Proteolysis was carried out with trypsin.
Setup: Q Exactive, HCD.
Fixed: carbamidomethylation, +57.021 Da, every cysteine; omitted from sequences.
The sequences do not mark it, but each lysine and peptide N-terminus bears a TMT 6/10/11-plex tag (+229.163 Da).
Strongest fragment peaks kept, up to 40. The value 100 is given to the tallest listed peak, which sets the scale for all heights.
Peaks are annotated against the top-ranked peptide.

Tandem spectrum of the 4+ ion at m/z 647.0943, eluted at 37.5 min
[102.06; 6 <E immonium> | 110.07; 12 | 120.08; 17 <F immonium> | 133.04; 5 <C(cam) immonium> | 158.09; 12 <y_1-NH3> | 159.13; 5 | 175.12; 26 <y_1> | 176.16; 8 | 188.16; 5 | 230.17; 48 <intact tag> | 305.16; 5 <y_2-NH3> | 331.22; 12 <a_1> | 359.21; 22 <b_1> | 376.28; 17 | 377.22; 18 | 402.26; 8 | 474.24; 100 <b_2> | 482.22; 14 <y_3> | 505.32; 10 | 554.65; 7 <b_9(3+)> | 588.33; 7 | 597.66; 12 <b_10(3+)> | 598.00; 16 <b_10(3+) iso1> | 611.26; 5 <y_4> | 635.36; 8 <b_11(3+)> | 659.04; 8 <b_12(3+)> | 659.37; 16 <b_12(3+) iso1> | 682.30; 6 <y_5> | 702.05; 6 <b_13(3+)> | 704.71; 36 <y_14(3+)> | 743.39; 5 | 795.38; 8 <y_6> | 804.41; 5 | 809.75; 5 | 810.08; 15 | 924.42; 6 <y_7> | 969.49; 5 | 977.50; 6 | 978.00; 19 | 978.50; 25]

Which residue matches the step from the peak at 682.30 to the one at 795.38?
The spacing comes out at 113.08. That corresponds to leucine or isoleucine (L/I), residue mass 113.08.

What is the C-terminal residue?
Arginine, i.e. R.

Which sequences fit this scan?
1) EDAKGKSEEELAECFR - 99%

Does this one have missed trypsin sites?
missed=2; after K4 and K6.

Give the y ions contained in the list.
y1, y3, y4, y5, y6, y7 and y14.